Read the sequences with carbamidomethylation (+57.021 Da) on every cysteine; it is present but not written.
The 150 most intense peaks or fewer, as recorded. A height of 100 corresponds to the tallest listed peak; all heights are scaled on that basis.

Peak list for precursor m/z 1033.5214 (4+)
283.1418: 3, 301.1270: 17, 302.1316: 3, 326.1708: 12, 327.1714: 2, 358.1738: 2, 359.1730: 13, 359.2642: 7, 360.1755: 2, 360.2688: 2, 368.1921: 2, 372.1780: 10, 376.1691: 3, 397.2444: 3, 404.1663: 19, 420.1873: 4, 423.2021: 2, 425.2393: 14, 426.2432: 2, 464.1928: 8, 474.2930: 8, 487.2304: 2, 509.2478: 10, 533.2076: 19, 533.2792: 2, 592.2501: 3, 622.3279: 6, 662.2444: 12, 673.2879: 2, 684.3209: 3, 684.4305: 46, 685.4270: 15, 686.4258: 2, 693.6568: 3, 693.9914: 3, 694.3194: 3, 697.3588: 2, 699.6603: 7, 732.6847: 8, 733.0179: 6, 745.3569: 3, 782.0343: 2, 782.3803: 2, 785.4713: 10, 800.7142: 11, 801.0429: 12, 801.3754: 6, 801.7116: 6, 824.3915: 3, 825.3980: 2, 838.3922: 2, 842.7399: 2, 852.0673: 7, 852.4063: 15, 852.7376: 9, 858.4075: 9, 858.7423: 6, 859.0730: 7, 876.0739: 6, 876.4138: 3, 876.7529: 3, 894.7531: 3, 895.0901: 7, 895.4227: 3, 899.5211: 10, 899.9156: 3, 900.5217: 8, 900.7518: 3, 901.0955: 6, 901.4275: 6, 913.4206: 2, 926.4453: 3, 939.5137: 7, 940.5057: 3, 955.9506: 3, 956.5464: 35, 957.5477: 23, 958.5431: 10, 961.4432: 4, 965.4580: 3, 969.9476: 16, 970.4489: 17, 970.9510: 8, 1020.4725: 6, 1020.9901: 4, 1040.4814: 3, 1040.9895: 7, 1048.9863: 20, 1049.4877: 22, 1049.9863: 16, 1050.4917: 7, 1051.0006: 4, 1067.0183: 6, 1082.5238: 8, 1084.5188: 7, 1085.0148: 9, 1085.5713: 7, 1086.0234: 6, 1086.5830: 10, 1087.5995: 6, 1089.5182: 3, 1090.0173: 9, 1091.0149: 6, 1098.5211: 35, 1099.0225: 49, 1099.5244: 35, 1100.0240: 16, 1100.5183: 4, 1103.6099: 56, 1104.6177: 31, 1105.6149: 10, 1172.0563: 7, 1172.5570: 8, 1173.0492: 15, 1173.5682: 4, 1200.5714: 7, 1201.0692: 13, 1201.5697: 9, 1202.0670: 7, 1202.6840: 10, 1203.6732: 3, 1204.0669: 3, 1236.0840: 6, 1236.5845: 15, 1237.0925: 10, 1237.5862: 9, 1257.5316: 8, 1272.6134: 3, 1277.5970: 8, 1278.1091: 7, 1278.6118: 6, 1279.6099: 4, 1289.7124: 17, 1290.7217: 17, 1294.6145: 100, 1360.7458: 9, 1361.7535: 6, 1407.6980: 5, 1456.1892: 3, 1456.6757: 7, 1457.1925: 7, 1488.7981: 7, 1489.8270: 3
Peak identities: 301.13: b2+, 302.13: b2+ isotope, 326.17: internal-PLD, 327.17: internal-PLD isotope, 359.26: y3+, 360.27: y3+ isotope, 420.19: internal-FGNT, 425.24: internal-PLDV, 426.24: internal-PLDV isotope, 464.19: b3+, 474.29: y4+, 487.23: internal-NKPM[+15.9949], 592.25: b4+, 684.43: y6+, 699.66: b18+++, 732.68: b19+++, 733.02: b19+++ isotope, 785.47: y7+, 800.71: b21+++, 801.04: b21+++ isotope, 801.38: b21+++ 2nd isotope, 801.71: b21+++ 3rd isotope, 824.39: b22+++, 899.52: y8+, 900.52: y8+ isotope, 900.75: b25+++, 913.42: b15++, 939.51: y9-NH3+, 956.55: y9+, 957.55: y9+ isotope, 958.54: y9+ 2nd isotope, 961.44: b16-NH3++, 969.95: b16++, 970.45: b16++ isotope, 970.95: b16++ 2nd isotope, 1020.47: b17++, 1040.48: b18-NH3++, 1040.99: b18-NH3++ isotope, 1048.99: b18++, 1049.49: b18++ isotope, 1049.99: b18++ 2nd isotope, 1050.49: b18++ 3rd isotope, 1086.58: y10-NH3+, 1089.52: b19-H2O++, 1090.02: b19-NH3++, 1098.52: b19++, 1099.02: b19++ isotope, 1099.52: b19++ 2nd isotope, 1100.02: b19++ 3rd isotope, 1103.61: y10+, 1104.62: y10+ isotope, 1105.61: y10+ 2nd isotope, 1172.06: b20++, 1172.56: b20++ isotope, 1173.05: b20++ 2nd isotope, 1200.57: b21++, 1201.07: b21++ isotope, 1201.57: b21++ 2nd isotope, 1202.07: b21++ 3rd isotope, 1202.68: y11+, 1236.08: b22++, 1236.58: b22++ isotope, 1237.09: b22++ 2nd isotope, 1237.59: b22++ 3rd isotope, 1257.53: b10+, 1277.60: b23-H2O++, 1278.11: b23-H2O++ isotope, 1278.61: b23-H2O++ 2nd isotope, 1289.71: y12+, 1290.72: y12+ isotope, 1360.75: y13+, 1361.75: y13+ isotope, 1456.19: b28-H2O++, 1456.68: b28-NH3++, 1488.80: y15+
Candidate: NWYQGDNHNKPM[+15.9949]NPLITGVFGATAGAASVFGNTPLDVIK
ID confidence: confident, 99%
Monoisotopic mass: 4130.0320 Da; Explained intensity: 66%; From protein: Tricarboxylate transport protein, mitochondrial (Slc25a1, Q8JZU2); Taxon: Mus musculus; Stretches of unproven order: N1-W2, G5-K10, P11-L15, T23-A24, P34-L35, V37-K39

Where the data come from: Sample origin: Mus musculus. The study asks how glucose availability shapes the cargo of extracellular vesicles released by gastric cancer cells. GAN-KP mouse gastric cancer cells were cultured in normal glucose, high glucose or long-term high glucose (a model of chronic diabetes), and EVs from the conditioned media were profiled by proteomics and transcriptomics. Conditions of this sample: strain: GAN-KP gastric cancer cells; material: extracellular vesicles from conditioned medium. Proteolysis was carried out with trypsin. Analysis was carried out on Q Exactive.